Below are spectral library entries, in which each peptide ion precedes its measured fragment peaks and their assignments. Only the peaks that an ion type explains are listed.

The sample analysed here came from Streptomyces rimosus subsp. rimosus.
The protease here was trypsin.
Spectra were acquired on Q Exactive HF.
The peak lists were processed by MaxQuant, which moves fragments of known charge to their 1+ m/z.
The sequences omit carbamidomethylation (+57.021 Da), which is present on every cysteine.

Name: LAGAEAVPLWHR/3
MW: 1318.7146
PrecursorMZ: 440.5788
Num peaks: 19
101.072 65 int(AG-CO)
102.056 53 imm(E)
110.072 56 imm(H)
129.066 123 int(AG)
157.134 205 a2
175.120 149 y1
183.150 82 int(PL-CO)
185.129 116 b2
201.088 103 int(AE)
211.145 44 int(PL)
258.109 116 int(GAE)
272.124 43 int(AEA)
312.183 63 y2
329.147 162 int(AGAE)
498.258 187 y3
611.341 112 y4
708.396 999 y5
807.466 77 y6
878.502 73 y7
Est. probability: 99%

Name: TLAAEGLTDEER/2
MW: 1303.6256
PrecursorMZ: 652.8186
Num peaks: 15
143.082 124 int(AA)
157.134 251 int(LA-CO)
175.119 347 y1
185.129 128 int(LA)
187.145 999 a2
215.140 559 b2
286.177 266 b3
433.205 129 y3
649.279 207 y5
801.382 161 y7-H2O
819.384 579 y7
930.416 91 y8-H2O
948.431 393 y8
1019.464 411 y9
1090.501 718 y10
Est. probability: 99%